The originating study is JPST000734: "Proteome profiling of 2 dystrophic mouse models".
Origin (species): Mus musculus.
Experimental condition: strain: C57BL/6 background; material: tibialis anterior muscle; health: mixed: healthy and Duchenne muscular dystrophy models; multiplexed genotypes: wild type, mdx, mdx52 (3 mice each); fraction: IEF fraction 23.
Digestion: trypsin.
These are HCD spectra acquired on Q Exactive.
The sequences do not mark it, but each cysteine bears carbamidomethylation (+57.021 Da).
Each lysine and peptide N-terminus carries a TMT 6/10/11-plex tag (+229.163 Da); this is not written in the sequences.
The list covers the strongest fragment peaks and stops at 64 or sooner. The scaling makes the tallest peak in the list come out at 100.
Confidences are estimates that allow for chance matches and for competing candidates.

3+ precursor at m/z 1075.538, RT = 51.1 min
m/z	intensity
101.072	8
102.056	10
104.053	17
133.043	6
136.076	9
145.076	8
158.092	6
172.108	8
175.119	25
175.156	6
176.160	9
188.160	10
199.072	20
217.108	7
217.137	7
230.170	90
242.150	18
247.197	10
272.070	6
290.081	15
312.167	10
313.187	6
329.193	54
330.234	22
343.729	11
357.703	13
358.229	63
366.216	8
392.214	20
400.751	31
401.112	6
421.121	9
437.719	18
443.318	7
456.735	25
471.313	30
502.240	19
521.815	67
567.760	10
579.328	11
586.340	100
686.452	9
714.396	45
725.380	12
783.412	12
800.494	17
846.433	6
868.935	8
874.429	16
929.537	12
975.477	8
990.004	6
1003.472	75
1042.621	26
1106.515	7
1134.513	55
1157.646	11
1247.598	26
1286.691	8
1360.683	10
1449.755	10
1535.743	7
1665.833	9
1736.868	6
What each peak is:
| m/z | ion |
|---|---|
| 175.119 | y1 +R |
| 329.193 | y3 +PG |
| 686.452 | y4 +K |
| 343.729 | y4++ |
| 800.494 | y5 +N |
| 400.751 | y5++ |
| 929.537 | y6 +E |
| 1042.621 | y7 +L |
| 521.815 | y7++ |
| 1157.646 | y8 +D |
| 579.328 | y8++ |
| 1286.691 | y9 +E |
| 1449.755 | y10 +Y |
| 725.380 | y10++ |
| 1665.833 | y12 +SE |
| 1736.868 | y13 +A |
| 868.935 | y13++ |
| 358.229 | b1 +Q |
| 471.313 | b2 +L |
| 586.340 | b3 +D |
| 714.396 | b4 +Q |
| 874.429 | b5 +C |
| 1003.472 | b6 +E |
| 1134.513 | b7 +M |
| 1247.598 | b8 +I |
| 1360.683 | b9 +L |
| 158.092 | y1-NH3 |
| 312.167 | y3-NH3 |
| 330.234 | a1 |
| 443.318 | a2 |
| 846.433 | a5 |
| 975.477 | a6 |
| 1106.515 | a7 |
| 242.150 | int. LQ |
| 272.070 | int. CE-H2O |
| 290.081 | int. CE |
| 313.187 | int. LQA |
| 421.121 | int. CEM |
| 101.072 | Q immonium |
| 102.056 | E immonium |
| 104.053 | M immonium |
| 133.043 | C(cam) immonium |
| 136.076 | Y immonium |
| 230.170 | intact tag |
ID: QLDQCEMILQASEYEDLENKPGR [confident, 99%]
Matched intensity: 82%
Neutral mass: 3223.592 Da
Stretches of unproven order: S12-E13, P21-G22